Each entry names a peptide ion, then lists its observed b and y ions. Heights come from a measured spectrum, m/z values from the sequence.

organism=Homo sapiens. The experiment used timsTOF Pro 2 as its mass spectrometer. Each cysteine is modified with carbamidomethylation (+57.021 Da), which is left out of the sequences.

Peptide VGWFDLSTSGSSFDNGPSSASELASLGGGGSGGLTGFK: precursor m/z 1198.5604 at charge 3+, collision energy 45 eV
<pre>
351.203; 0.60 "y3+"
490.245; 0.51 "b4+"
554.293; 0.70 "y13++"
597.809; 0.82 "y14++"
605.272; 0.42 "b5+"
622.356; 0.39 "y6+"
679.377; 0.58 "y7+"
718.356; 0.75 "b6+"
766.409; 0.45 "y8+"
797.907; 0.74 "y18++"
805.388; 0.21 "b7+"
823.431; 0.38 "y9+"
876.942; 0.37 "y20++"
880.452; 0.74 "y10+"
906.436; 1.00 "b8+"
937.474; 0.61 "y11+"
993.468; 0.45 "b9+"
994.495; 0.53 "y12+"
997.495; 0.44 "y23++"
1107.579; 0.58 "y13+"
1112.030; 0.09 "y25++"
1194.611; 0.46 "y14+"
1265.648; 0.26 "y15+"
1378.733; 0.56 "y16+"
1486.649; 0.38 "b14+"
</pre>

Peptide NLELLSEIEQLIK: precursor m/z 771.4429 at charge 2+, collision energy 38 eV
<pre>
228.134; 1.00 "b2+"
260.197; 0.45 "y2+"
357.177; 0.49 "b3+"
470.261; 0.42 "b4+"
583.345; 0.35 "b5+"
630.382; 0.54 "y5+"
743.466; 0.61 "y6+"
959.541; 0.38 "y8+"
1041.546; 0.08 "b9+"
1072.625; 0.73 "y9+"
1185.709; 0.53 "y10+"
1314.751; 0.45 "y11+"
</pre>

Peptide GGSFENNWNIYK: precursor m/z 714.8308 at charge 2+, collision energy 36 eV
<pre>
310.176; 0.70 "y2+"
349.151; 0.38 "b4+"
423.260; 0.33 "y3+"
478.193; 0.34 "b5+"
537.303; 0.59 "y4+"
592.236; 0.42 "b6+"
706.279; 0.25 "b7+"
723.382; 1.00 "y5+"
837.425; 0.55 "y6+"
951.468; 0.75 "y7+"
1080.511; 0.84 "y8+"
1119.485; 0.34 "b10+"
1227.579; 0.29 "y9+"
</pre>

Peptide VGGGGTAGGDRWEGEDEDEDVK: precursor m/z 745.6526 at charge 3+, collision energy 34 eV
<pre>
246.181; 0.26 "y2+"
361.208; 0.49 "y3+"
429.209; 0.38 "b6+"
490.251; 0.56 "y4+"
536.252; 1.00 "b12++"
557.268; 0.49 "b8+"
605.278; 0.53 "y5+"
729.316; 0.46 "b10+"
734.320; 0.50 "y6+"
815.840; 0.61 "b17++"
839.845; 0.61 "y14++"
849.347; 0.76 "y7+"
868.356; 0.64 "y15++"
903.874; 0.38 "y16++"
954.398; 0.43 "y17++"
978.390; 0.44 "y8+"
982.909; 0.62 "y18++"
995.388; 0.60 "b20++"
1011.420; 0.72 "y19++"
1035.411; 0.81 "y9+"
1039.930; 0.73 "y20++"
1068.441; 0.91 "y21++"
1164.454; 0.27 "y10+"
</pre>